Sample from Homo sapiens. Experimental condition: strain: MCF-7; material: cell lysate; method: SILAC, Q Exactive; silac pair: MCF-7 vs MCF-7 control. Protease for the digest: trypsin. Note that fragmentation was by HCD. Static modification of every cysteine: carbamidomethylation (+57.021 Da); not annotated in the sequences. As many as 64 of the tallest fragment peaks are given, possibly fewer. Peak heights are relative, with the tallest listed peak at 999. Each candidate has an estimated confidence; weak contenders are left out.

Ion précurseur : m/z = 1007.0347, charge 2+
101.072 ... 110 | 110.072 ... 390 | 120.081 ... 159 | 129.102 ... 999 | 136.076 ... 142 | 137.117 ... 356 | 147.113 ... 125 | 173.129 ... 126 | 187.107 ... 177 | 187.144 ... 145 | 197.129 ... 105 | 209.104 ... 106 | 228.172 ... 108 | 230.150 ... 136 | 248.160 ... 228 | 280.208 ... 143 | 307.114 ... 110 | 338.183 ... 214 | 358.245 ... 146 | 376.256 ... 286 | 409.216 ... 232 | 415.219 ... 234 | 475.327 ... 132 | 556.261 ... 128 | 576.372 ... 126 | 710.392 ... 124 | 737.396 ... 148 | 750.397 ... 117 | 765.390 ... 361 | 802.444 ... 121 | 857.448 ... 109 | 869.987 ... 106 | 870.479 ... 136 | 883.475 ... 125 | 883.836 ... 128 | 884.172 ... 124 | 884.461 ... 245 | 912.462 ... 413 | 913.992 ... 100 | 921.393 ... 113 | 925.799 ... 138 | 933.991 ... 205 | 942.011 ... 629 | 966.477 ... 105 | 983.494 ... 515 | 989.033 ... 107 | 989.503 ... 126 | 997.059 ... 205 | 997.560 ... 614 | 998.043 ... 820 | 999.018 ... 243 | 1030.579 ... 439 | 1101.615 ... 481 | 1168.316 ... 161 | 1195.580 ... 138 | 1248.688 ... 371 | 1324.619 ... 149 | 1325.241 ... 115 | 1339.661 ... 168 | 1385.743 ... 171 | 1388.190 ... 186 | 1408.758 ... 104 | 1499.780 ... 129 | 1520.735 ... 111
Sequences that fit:
  VSLDVNHFAPDELTVKTK (prob. 99%)
PTMs: none
Elemental formula: C90H145N23O29
Error: -1.5 ppm
Protein: Heat shock protein beta-1 (HSPB1, P04792)
Location: 97-114
Organism: Homo sapiens
Order not shown by the fragments: V1-S2, P10-D11
Identified fragments: {"147.11": "y(1)", "248.16": "y(2)", "376.26": "y(3)", "475.33": "y(4)", "576.37": "y(5)", "1030.58": "y(9)", "1101.62": "y(10)", "1248.69": "y(11)", "1385.74": "y(12)", "1499.78": "y(13)", "750.40": "y(13)²⁺", "857.45": "y(15)²⁺", "913.99": "y(16)²⁺", "187.11": "b(2)", "415.22": "b(4)", "765.39": "b(7)", "912.46": "b(8)", "983.49": "b(9)", "1195.58": "b(11)", "1324.62": "b(12)", "933.99": "b(17)²⁺", "129.10": "y(1)-H2O", "230.15": "y(2)-H2O", "358.25": "y(3)-H2O", "966.48": "b(9)-NH3", "1520.74": "b(14)-H2O", "737.40": "a(7)", "884.46": "a(8)", "998.04": "parent-H2O²⁺", "228.17": "int VK", "556.26": "int PDELT", "110.07": "immonium H", "120.08": "immonium F"}